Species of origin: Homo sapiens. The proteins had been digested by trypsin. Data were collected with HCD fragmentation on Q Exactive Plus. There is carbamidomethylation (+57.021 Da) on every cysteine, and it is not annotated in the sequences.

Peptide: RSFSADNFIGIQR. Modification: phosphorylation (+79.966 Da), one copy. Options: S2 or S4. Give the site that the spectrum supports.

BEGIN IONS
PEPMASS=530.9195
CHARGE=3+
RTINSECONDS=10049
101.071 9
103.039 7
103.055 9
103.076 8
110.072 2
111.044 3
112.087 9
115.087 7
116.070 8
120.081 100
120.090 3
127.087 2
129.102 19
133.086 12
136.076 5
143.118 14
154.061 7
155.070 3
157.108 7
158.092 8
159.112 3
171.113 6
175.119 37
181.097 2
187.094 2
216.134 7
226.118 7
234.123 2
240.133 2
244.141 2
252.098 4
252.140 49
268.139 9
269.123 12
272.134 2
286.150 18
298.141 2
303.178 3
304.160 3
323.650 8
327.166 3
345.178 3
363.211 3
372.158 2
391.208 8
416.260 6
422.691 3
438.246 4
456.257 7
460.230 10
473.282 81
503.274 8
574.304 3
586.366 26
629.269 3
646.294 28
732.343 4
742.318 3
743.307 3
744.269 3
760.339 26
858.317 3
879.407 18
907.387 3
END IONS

The fragment evidence, b2 at 244.141 and b3 at 391.208, agrees with S4 but not with S2. S4 is the site: RSFS[Phospho]ADNFIGIQR.

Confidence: almost certain
Peak identities: 175.12 (y1), 303.18 (y2), 416.26 (y3), 473.28 (y4), 586.37 (y5), 244.14 (b2), 391.21 (b3), 744.27 (b6), 858.32 (b7), 157.11 (y1-H2O), 158.09 (y1-NH3), 286.15 (y2-NH3), 456.26 (y4-NH3), 460.23 (b4-H3PO4), 646.29 (b6-H3PO4), 323.65 (b6-H3PO4++), 760.34 (b7-H3PO4), 363.21 (a3), 143.12 (internal IG-CO), 171.11 (internal IG), 101.07 (immonium Q), 112.09 (immonium R-NH3), 120.08 (immonium F)